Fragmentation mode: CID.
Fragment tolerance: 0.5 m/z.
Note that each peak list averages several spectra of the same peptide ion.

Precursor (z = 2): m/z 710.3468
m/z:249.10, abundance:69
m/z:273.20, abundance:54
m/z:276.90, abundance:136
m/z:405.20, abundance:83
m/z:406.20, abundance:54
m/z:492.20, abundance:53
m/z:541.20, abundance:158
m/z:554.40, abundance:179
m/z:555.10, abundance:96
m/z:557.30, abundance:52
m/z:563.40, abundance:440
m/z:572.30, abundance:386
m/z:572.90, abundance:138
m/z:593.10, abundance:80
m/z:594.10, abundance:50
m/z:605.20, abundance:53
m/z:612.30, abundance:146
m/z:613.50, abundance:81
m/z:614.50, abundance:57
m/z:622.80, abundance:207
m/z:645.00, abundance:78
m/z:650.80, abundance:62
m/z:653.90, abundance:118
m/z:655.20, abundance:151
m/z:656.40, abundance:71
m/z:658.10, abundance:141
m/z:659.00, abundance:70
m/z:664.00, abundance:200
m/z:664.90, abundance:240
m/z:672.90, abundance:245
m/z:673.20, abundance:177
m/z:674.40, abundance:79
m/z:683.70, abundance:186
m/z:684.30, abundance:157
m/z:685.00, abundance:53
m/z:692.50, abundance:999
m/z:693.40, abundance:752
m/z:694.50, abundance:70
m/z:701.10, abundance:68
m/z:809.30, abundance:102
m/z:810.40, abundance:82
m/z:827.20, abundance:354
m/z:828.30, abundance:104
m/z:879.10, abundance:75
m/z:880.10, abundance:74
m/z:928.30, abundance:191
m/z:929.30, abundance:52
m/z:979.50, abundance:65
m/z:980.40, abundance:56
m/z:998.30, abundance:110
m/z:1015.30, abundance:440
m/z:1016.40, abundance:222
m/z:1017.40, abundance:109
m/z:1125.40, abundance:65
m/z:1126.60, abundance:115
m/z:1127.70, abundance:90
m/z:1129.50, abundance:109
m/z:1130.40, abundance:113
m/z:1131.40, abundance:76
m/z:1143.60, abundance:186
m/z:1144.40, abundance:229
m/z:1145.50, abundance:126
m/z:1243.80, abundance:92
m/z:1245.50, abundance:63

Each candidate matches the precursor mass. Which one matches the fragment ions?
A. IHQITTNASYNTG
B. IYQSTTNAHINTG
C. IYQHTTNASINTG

B, which is IYQSTTNAHINTG.

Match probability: 0.99
Peak identities:
y11-H2O++ 563.40
y10+ 1015.30
y11++ 572.30
y8+ 827.20
b12++ 672.90
y9+ 928.30
y11+ 1143.60
y5+ 541.20
y6+ 612.30
b2+ 276.90
y12++ 653.90
b9-H2O+ or y10-NH3+ 998.30
b10+ 1129.50
y8+ iso1 828.30
y8-H2O+ 809.30
b3+ 405.20
b5+ 593.10
a2+ 249.10
y11-H2O+ 1125.40
b4+ 492.20
y9+ iso1 929.30